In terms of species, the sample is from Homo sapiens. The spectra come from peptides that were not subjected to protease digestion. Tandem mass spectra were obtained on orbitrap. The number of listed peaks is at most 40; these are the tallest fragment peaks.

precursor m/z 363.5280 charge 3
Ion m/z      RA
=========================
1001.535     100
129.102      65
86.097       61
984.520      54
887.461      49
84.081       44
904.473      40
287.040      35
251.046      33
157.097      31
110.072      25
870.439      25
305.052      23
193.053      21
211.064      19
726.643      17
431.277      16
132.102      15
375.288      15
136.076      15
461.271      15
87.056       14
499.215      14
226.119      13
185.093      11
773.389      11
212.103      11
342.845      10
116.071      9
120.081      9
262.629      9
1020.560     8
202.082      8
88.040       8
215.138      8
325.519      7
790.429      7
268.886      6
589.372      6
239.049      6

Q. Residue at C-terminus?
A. L/I, leucine or isoleucine.

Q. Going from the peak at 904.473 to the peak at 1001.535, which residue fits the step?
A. The gap comes to 97.062. The residue that fits is proline (P), residue mass 97.053.

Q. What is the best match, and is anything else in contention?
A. SPNSNKSNKL
How sure: 0.99

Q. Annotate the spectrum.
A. 132.102 is y_1; 461.271 is y_4; 589.372 is y_5; 790.429 is y_7; 904.473 is y_8; 1001.535 is y_9; 185.093 is b_2; 887.461 is y_8-NH3; 984.520 is y_9-NH3; 157.097 is a_2; 202.082 is int(NS); 212.103 is int(PN); 84.081 is imm(K-NH3); 86.097 is imm(L/I); 87.056 is imm(N)

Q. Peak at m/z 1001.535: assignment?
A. For m/z 1001.535, the assignment is y_9: the last 9 residues (PNSNKSNKL), charge 1+.